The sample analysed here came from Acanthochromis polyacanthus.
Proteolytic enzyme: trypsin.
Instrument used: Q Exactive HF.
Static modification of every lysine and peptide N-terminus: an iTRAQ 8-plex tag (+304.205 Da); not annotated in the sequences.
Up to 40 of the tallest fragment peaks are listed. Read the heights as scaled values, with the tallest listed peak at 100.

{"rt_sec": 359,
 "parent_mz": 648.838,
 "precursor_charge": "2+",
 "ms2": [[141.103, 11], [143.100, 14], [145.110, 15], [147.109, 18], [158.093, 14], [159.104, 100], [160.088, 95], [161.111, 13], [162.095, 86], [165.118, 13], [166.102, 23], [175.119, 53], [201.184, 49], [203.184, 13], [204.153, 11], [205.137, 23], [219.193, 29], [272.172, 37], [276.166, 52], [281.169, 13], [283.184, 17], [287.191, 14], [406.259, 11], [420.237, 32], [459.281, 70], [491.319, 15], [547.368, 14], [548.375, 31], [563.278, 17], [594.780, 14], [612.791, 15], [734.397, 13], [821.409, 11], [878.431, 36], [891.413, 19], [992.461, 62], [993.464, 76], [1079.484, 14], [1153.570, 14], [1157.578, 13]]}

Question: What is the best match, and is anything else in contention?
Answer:
* TAQESAETR | firm, 99%

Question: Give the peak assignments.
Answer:
158.093 → y1-NH3
175.119 → y1
276.166 → y2
406.259 → b1
459.281 → b2-H2O
563.278 → y5
734.397 → b4
891.413 → y8

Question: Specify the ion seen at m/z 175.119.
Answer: m/z 175.119 is due to y1, that is, the last residue (R), charge 1+.

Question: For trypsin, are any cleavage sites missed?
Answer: No.

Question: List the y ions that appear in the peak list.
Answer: y1, y2, y5 and y8.